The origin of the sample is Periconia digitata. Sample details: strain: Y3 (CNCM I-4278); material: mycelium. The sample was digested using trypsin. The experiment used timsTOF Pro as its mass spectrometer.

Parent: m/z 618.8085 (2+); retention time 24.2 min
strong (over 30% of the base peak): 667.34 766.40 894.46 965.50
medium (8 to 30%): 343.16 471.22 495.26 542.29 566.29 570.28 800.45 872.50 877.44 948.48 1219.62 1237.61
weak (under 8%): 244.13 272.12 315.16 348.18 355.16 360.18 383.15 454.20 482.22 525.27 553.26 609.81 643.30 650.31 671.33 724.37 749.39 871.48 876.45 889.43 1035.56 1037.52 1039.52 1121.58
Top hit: N(+0.98)GVAQVTAFNSK - high
Share of listed intensity explained: 81%
Cleavages seen: 8 of 11
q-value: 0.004
Protein match: Cutinase (PDIGIT_LOCUS6033, A0A9W4UCT3)
Marked peaks: y7 766.40; y6 667.34; y8 894.46; y9 965.50; y9-NH3 948.48; y8-NH3 877.44; y5 566.29; b6 570.28; b5 471.22; y4 495.26; b4 343.16; a6 542.29; y8-H2O 876.45; b6-NH3 553.26; y3 348.18; b7 671.33; a3 244.13; b3 272.12; b9 889.43; y7-NH3 749.39; y11 1121.58; y6-NH3 650.31; b8-H2O 724.37; p-H2O 2+ 609.81